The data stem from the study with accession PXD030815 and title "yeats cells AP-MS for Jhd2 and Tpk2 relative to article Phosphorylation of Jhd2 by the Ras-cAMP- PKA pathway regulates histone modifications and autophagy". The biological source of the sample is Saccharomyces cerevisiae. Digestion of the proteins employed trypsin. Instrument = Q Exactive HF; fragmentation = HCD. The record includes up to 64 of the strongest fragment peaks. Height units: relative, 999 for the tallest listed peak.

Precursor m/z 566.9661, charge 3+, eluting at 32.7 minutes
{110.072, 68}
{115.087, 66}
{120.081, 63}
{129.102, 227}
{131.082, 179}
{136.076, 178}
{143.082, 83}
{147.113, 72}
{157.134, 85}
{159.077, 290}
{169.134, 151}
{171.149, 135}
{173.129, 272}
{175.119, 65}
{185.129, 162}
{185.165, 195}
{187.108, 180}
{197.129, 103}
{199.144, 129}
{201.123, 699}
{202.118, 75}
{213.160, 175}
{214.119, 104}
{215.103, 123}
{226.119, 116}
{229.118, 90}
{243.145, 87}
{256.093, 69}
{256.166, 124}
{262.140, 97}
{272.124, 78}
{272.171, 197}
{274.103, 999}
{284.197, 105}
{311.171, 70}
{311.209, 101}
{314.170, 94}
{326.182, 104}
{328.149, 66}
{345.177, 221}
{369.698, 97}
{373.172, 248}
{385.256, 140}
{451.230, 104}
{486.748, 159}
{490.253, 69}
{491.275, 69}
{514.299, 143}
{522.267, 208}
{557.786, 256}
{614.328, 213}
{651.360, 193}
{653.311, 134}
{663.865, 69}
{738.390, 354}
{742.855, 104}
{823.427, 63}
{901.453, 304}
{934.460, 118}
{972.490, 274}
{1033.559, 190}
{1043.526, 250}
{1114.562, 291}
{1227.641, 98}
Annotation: 175.119 [y1 +R], 272.171 [y2 +P], 385.256 [y3 +L], 514.299 [y4 +E], 651.360 [y5 +H], 326.182 [y5++], 738.390 [y6 +S], 369.698 [y6++], 901.453 [y7 +Y], 451.230 [y7++], 972.490 [y8 +A], 486.748 [y8++], 1043.526 [y9 +A], 522.267 [y9++], 1114.562 [y10 +A], 557.786 [y10++], 1227.641 [y11 +L], 614.328 [y11++], 663.865 [y12++ +V], 159.077 [b2 +TG], 274.103 [b3 +D], 373.172 [b4 +V], 256.093 [b3-H2O], 131.082 [a2], 345.177 [a4], 115.087 [internal-AA-CO], 143.082 [internal-AA], 157.134 [internal-LA-CO], 171.149 [internal-VV-CO], 185.129 [internal-LA], 185.165 [internal-VL-CO], 187.108 [internal-DV-CO], 199.144 [internal-VV], 213.160 [internal-VL], 214.119 [internal-AAA], 215.103 [internal-DV], 256.166 [internal-LAA], 272.124 [internal-GDV], 284.197 [internal-VLA], 314.170 [internal-DVV], 110.072 [H immonium], 136.076 [Y immonium]
Possible sequences:
1. TGDVVLAAAYSHELPR - confident
PTMs: none
Calculated mass: 1697.8737 Da
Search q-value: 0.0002
Protein match: Large ribosomal subunit protein uL18 (RPL5, P26321)
Cleavage: one end was not made by the enzyme